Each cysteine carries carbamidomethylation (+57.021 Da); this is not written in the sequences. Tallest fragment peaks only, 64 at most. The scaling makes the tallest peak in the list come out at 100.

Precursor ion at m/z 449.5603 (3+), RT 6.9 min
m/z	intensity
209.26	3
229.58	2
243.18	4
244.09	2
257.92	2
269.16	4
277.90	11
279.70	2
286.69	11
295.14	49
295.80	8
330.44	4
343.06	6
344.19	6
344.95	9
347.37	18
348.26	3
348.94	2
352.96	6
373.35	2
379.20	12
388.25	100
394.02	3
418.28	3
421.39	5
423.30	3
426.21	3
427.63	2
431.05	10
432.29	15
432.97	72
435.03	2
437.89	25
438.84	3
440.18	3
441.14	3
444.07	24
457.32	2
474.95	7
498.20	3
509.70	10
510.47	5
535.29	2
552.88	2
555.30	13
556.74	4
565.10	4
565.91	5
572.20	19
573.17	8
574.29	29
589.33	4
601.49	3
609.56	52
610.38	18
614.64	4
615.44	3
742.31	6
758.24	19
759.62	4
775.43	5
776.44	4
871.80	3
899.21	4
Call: KAEGADAN(deam)NKTAR, very likely, 90%; or KAEGADANN(deam)KTAR, long shot, 10%
Mods: deamidation on N8
Precursor error: +0.3 ppm
Bond coverage: 6 of 12
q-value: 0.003
Source protein: Oligopeptide ABC transporter, substrate binding protein (oppA, F9UN51)
Taxon: Lactiplantibacillus plantarum
Precursor neutral mass: 1345.659 Da
Assignments under the best match:
286.69,b6++
295.14,y5++
347.37,y3
388.25,y7++
440.18,b5-NH3
509.70,y10++
572.20,b6
573.17,b6 isotope
574.29,y11++
589.33,y5
609.56,y12++
758.24,b8
775.43,y7

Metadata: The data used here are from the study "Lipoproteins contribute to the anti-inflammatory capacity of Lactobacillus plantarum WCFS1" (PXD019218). The biological source of the sample is Lactiplantibacillus plantarum WCFS1. Conditions of this sample: strain: WCFS1; material: culture supernatant proteins; medium: chemically defined medium; extract: TCA precipitation, SDS-PAGE gel slices; genotype: lgt deletion mutant; fraction: gel slice 5. The protease here was trypsin. Mass spectrometer: LTQ Orbitrap. Fragmentation method: CID. Fragment m/z values are accurate only to about 0.5.